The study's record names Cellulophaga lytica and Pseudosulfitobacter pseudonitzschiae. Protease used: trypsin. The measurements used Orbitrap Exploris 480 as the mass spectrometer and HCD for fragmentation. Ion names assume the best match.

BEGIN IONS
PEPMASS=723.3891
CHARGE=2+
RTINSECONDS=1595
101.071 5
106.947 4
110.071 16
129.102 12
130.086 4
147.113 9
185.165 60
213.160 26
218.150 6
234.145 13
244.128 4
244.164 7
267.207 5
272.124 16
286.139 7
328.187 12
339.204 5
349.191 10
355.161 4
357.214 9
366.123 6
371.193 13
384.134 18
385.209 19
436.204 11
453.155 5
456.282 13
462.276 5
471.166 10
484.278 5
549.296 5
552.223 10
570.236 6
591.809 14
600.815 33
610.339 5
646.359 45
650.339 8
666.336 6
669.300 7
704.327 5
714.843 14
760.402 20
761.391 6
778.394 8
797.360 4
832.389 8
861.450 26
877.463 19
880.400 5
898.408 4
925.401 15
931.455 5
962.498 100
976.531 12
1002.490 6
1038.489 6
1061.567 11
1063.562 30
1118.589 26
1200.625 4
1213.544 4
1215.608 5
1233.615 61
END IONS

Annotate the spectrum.
147.113 y1; 218.150 y2; 349.191 y3; 462.276 y4; 646.359 y6; 760.402 y7; 861.450 y8; 962.498 y9; 1061.567 y10; 1118.589 y11; 1233.615 y12; 213.160 b2; 328.187 b3; 385.209 b4; 484.278 b5; 129.102 y1-18; 130.086 y1-17; 1215.608 y12-18; 185.165 a2; 357.214 a4; 456.282 a5; 272.124 DGV internal; 286.139 LDG internal

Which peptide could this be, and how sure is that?
VLDGVTTNPSLMAK
Conf.: almost certain

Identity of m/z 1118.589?
It is y11 at m/z 1118.589: the last 11 residues (GVTTNPSLMAK), charge 1+.

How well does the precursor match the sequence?
Referenced to the computed m/z of 723.3871, the error is +2.8 ppm.

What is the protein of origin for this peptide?
Probable transaldolase (tal, F0R9Y7, Cellulophaga lytica), residues 21 to 34.